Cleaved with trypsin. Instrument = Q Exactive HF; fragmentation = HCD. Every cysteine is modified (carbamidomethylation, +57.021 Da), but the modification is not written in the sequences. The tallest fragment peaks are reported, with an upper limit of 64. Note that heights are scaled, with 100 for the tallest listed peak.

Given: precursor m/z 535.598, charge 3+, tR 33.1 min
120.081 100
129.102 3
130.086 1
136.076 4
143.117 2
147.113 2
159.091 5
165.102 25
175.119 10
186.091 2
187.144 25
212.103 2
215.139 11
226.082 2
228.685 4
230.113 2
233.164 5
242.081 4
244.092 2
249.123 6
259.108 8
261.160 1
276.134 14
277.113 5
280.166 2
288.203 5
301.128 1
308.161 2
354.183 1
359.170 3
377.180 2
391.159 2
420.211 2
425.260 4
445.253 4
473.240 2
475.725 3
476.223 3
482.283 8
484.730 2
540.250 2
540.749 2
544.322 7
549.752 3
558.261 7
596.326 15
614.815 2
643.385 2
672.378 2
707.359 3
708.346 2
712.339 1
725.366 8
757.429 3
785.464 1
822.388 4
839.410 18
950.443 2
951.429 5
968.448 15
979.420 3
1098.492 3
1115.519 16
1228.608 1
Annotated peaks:
175.119: y(1) +R
288.203: y(2) +I
425.260: y(3) +H
482.283: y(4) +G
596.326: y(5) +N
725.366: y(6) +E
839.410: y(7) +N
420.211: y(7)++
968.448: y(8) +E
484.730: y(8)++
1115.519: y(9) +F
558.261: y(9)++
1228.608: y(10) +L
614.815: y(10)++
276.134: b(2) +FQ
377.180: b(3) +T
707.359: y(6)-H2O
708.346: y(6)-NH3
354.183: y(6)-H2O++
822.388: y(7)-NH3
950.443: y(8)-H2O
951.429: y(8)-NH3
475.725: y(8)-H2O++
476.223: y(8)-NH3++
1098.492: y(9)-NH3
549.752: y(9)-NH3++
259.108: b(2)-NH3
359.170: b(3)-H2O
473.240: b(4)-NH3
187.144: TL-CO internal
212.103: QT-H2O internal
215.139: TL internal
226.082: EN-H2O internal
230.113: QT internal
233.164: LF-CO internal
244.092: EN internal
261.160: LF internal
391.159: FEN internal
120.081: immonium F
Rank 1: FQTLFENENGHIR, confident
Modifications: none | Explained intensity: 77% | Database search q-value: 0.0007 | Residues whose order the peaks leave open: F1-Q2